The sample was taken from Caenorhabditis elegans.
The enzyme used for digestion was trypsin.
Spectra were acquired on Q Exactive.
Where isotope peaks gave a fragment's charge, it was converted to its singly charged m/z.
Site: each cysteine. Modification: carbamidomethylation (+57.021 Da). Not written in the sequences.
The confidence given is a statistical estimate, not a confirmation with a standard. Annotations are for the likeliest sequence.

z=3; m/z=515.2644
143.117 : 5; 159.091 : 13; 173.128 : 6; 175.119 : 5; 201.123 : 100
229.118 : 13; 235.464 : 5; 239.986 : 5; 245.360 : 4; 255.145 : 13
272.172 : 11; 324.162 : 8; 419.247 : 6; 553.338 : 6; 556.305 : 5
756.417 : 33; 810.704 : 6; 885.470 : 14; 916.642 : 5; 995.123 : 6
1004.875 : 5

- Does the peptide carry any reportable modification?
  No reportable modification.

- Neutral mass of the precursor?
  From (m/z − 1.00728) × 3 we get 1542.771 Da.

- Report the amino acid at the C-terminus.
  R = arginine.

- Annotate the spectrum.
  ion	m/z
y1 +R	175.119
y3 +LM	419.247
y4 +H	556.305
y6 +TV	756.417
y7 +E	885.470
b2 +DL	229.118
a2	201.123

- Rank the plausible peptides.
  1. DLETSIETVHLMR, probability 99%

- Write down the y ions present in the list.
  y1, y3, y4, y6 and y7.